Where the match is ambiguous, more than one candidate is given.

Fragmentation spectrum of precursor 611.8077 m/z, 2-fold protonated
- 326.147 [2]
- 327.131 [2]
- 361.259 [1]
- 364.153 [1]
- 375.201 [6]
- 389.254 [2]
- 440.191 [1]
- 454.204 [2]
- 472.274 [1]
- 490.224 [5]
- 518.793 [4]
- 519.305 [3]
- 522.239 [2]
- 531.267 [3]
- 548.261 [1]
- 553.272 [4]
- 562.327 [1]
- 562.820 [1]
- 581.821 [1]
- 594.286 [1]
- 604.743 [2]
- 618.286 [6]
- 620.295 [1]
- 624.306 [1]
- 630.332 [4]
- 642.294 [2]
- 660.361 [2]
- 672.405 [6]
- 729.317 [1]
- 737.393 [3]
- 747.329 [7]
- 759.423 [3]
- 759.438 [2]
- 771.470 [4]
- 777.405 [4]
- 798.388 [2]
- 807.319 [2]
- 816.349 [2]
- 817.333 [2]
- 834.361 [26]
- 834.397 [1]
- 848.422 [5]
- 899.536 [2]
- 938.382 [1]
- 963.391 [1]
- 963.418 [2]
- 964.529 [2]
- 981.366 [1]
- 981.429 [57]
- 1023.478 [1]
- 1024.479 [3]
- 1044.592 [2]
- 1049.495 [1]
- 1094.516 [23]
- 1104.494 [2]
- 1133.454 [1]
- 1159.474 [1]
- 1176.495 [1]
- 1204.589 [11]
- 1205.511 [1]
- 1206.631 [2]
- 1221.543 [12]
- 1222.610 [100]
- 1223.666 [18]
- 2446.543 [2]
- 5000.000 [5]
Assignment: KIFSEQDAER
Confidence: 99%
Alternative assignments: nothing close
Modifications: none
Formula: C52H83N15O19
Mass error: +1.5 ppm
Share of listed intensity explained: 64%
Bonds covered: 7 of 9
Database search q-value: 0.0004
Peak assignments: 361.259 -> a3; 364.153 -> int. FSE; 375.201 -> y3; 389.254 -> b3; 490.224 -> y4; 618.286 -> y5; 729.317 -> y6-H2O; 747.329 -> y6; 816.349 -> y7-H2O; 817.333 -> y7-NH3; 834.361 -> y7; 848.422 -> b7; 963.418 -> y8-H2O; 981.429 -> y8; 1094.516 -> y9; 1222.610 -> precursor

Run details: The sample was taken from Adineta vaga. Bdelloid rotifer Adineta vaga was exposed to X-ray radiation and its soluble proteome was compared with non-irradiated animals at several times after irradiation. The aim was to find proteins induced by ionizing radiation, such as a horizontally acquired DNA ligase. Conditions of this sample: material: whole animal soluble protein extract. The enzyme used for digestion was trypsin. What were the spectra measured on? timsTOF Pro.